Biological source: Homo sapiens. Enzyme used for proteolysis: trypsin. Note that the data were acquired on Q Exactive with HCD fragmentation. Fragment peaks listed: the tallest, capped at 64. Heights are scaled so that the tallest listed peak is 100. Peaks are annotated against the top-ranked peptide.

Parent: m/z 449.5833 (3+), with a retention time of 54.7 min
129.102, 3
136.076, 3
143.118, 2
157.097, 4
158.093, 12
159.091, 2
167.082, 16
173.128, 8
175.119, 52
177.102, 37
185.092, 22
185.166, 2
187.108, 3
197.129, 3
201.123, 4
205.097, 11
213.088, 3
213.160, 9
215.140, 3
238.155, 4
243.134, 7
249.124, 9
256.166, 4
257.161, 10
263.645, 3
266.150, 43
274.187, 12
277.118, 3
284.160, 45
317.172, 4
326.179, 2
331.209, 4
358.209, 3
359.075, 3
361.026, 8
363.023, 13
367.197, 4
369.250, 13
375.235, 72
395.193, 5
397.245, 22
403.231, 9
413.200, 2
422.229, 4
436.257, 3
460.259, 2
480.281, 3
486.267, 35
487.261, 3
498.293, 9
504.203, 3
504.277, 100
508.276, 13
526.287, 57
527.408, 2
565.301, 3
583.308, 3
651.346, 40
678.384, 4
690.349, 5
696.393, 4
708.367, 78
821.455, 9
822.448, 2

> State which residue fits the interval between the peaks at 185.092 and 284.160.
The separation is 99.068, consistent with valine (V) at residue mass 99.068.

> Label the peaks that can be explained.
157.097 [a2], 158.093 [y1-NH3], 167.082 [b2-H2O], 173.128 [int TV-CO], 175.119 [y1], 177.102 [int GF-CO], 185.092 [b2], 185.166 [int VL-CO], 187.108 [int SV], 201.123 [int TV], 205.097 [int GF], 213.160 [int VL], 215.140 [int LE-CO], 243.134 [int LE], 249.124 [int FE-CO], 256.166 [a3], 257.161 [y2-NH3], 266.150 [b3-H2O], 274.187 [y2], 277.118 [int FE], 284.160 [b3], 317.172 [y5-H2O(2+)], 326.179 [y5(2+)], 358.209 [y3-NH3], 369.250 [a4], 375.235 [y3], 397.245 [b4], 486.267 [y4-H2O], 498.293 [a5], 504.277 [y4], 508.276 [b5-H2O], 526.287 [b5], 651.346 [y5], 678.384 [b7-H2O], 696.393 [b7], 708.367 [y6], 821.455 [y7]

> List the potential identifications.
PSVLELGFETVR 0.99

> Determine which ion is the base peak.
The annotation at m/z 504.277 is y4, which stands for the last 4 residues (ETVR), charge 1+.

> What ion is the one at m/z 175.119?
The m/z 175.119 peak is y1, meaning the last residue (R), charge 1+.

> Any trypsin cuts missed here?
Zero missed sites.